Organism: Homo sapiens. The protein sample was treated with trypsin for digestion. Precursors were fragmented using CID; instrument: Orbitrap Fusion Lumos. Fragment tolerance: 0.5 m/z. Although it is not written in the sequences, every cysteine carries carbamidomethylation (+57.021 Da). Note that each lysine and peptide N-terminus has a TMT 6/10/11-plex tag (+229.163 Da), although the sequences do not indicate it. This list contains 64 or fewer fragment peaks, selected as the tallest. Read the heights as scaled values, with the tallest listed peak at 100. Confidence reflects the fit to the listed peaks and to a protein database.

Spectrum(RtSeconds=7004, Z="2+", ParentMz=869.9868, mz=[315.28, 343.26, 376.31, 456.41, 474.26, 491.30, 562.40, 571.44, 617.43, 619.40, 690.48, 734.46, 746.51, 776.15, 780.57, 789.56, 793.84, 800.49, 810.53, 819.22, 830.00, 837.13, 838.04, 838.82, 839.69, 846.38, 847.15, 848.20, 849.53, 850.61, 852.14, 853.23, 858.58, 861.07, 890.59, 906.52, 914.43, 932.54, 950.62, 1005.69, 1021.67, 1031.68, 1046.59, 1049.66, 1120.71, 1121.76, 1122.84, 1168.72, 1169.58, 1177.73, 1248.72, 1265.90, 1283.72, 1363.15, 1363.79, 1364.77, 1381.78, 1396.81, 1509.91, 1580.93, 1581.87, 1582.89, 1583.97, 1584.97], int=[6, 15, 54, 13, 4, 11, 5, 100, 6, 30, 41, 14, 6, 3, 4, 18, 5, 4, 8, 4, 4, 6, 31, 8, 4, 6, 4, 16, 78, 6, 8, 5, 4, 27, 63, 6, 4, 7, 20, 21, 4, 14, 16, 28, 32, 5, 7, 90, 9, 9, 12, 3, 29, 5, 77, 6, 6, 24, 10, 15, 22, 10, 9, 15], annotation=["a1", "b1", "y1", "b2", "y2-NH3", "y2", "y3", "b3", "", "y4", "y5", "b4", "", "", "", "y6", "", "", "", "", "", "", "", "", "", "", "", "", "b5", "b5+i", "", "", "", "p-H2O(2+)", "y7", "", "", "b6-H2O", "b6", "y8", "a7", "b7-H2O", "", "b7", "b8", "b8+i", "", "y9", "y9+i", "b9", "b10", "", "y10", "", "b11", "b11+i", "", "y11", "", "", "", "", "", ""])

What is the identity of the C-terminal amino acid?
Lysine, i.e. K.

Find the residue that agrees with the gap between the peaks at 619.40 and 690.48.
The residue mass of alanine (A) is 71.04, which matches the gap of 71.08.

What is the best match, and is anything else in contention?
LLDYDTVAGADK
Conf.: secure
Also possible: none found

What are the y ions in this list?
y1, y2, y3, y4, y5, y6, y7, y8, y9, y10 and y11.

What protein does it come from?
Splicing factor 3B subunit 3 (SF3B3, Q15393), residues 1038 to 1049.

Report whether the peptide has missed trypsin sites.
No missed sites.